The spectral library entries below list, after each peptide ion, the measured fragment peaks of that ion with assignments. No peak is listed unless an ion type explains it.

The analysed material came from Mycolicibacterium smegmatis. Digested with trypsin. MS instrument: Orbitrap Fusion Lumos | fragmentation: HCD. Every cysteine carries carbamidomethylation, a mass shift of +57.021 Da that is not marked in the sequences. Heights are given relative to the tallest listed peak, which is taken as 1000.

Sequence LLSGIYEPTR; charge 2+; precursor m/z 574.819
922.458;1000 y8
199.179;840 a2
665.322;664 y5
227.174;312 b2
835.426;226 y7
136.075;190 imm Y
373.217;182 y3
502.259;126 y4
258.144;123 int. LSG
371.228;95 b4
201.122;90 int. LS
565.812;67 parent-H2O++
353.217;65 b4-H2O
778.404;60 y6
175.118;57 y1
452.727;49 y8-H2O++
1035.532;42 y9
Confidence: very high

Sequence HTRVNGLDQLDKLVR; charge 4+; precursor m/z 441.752
175.118;1000 y1
447.232;820 b8++
437.497;758 parent-NH3++++
630.390;743 y5
559.288;741 b10-NH3++
511.259;656 b9++
387.270;603 y3
515.365;560 y4
274.186;291 y2
893.457;236 b8
Confidence: very high

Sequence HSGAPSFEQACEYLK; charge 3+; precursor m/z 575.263
519.228;1000 b6-H2O
783.366;786 y6
537.238;683 b6
353.155;599 b4
712.330;596 y5
684.306;594 b7
911.424;384 y7
147.112;293 y1
666.296;276 b7-H2O
894.398;225 y7-NH3
1040.464;221 y8
447.210;218 y7-H2O++
813.348;207 b8
407.178;199 b8++
552.300;186 y4
453.142;176 int. CEY
423.259;157 y3
277.117;156 int. FE
260.195;147 y2
225.097;140 b2
333.651;135 b7-H2O++
941.406;115 b9
361.116;106 int. ACE
290.079;100 int. CE
656.311;98 a7
1022.450;98 y8-H2O
893.409;79 y7-H2O
1012.448;69 b10
343.106;66 int. ACE-H2O
Confidence: very high